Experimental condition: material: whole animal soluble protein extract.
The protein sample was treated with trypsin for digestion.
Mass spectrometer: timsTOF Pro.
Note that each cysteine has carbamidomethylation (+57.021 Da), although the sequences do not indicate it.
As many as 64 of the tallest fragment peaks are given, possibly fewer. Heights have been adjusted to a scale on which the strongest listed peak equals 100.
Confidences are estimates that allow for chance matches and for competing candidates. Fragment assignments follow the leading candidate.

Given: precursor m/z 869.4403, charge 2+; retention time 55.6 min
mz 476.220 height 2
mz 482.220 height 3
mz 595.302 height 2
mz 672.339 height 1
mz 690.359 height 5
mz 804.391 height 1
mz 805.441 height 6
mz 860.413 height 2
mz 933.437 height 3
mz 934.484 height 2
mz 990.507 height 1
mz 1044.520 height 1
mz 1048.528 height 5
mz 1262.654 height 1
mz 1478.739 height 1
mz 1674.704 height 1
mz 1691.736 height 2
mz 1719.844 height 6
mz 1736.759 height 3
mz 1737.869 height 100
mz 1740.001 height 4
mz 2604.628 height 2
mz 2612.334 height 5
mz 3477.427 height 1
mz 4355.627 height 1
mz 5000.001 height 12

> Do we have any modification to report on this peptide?
No, nothing to report.

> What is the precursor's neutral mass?
1736.866 Da, calculated as (m/z − 1.00728) × 2.

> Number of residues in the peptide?
It contains 14 residues.

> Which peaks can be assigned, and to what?
476.220 b_4, 482.220 y_3, 595.302 y_4, 672.339 b_6-H2O, 690.359 b_6, 804.391 b_7, 805.441 y_6, 933.437 b_8, 934.484 y_7, 1048.528 y_8, 1262.654 y_10, 1478.739 y_12, 1737.869 precursor

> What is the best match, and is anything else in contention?
KMTDTINEPILFCR [very strong]